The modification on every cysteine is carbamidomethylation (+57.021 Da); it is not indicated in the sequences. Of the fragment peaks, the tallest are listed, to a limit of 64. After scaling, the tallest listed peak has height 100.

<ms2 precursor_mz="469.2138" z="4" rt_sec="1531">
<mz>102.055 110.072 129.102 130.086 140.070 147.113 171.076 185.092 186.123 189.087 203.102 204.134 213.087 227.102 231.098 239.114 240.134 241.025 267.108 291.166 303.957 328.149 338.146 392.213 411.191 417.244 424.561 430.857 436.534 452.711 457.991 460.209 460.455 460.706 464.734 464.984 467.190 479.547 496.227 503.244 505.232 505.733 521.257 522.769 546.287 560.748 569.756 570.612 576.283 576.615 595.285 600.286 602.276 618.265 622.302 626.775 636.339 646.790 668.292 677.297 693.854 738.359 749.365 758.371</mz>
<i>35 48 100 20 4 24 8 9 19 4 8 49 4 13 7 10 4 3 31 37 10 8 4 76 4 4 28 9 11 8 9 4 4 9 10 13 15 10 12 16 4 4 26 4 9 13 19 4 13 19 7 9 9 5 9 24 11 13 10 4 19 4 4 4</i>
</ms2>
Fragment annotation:
immonium E 102.055
immonium H 110.072
y1-H2O 129.102
y1-NH3 130.086
y1 147.113
int TS-H2O 171.076
y2-H2O 186.123
int TS 189.087
int ET-CO 203.102
y2 204.134
int ET-H2O 213.087
int PE 227.102
int ET 231.098
a2 239.114
b2 267.108
y3 291.166
int PET 328.149
b3 338.146
y4 392.213
b7++ 411.191
b8-H2O++ 452.711
b4 467.190
b9-H2O++ 496.227
y5-H2O 503.244
b9++ 505.232
b9++ 13C 505.733
y5 521.257
b10-H2O++ 560.748
b10++ 569.756
b5 595.285
b11-NH3++ 618.265
y6 622.302
b11++ 626.775
b12-H2O++ 668.292
b12++ 677.297
Sequences that fit:
  HEAEKPETSENTETSGK 99%
Elemental formula: C75H120N22O34; Calculated mass: 1872.8337 Da; Precursor mass error: -4.1 ppm; Matched intensity: 72%; Bonds covered: 13 of 16; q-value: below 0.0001; From protein: LIM domain and actin-binding protein 1 (Lima1, Q9ERG0); Organism: Mus musculus; Precursor neutral mass: 1872.826 Da; Order taken from the database: H1-E2, P6-E7, T8-S9

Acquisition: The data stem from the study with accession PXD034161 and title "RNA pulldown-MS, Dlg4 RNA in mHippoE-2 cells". In terms of species, the sample is from Mus musculus. The study seeks RNA-binding proteins that prefer m6A-modified RNA, using a biotinylated RNA bait from a known m6A site in the Dlg4 (PSD-95) mRNA 3'-UTR. Lysates of a mouse hippocampal cell line were pulled down with m6A-RNA, unmodified A-RNA or no RNA, and the eluates were compared by proteomics. Recorded for this sample: strain: mHippoE-2; material: hippocampal cell line lysate; extract: RNA pulldown, streptavidin-agarose, biotin elution. Digest: trypsin. Acquired on Q Exactive HF.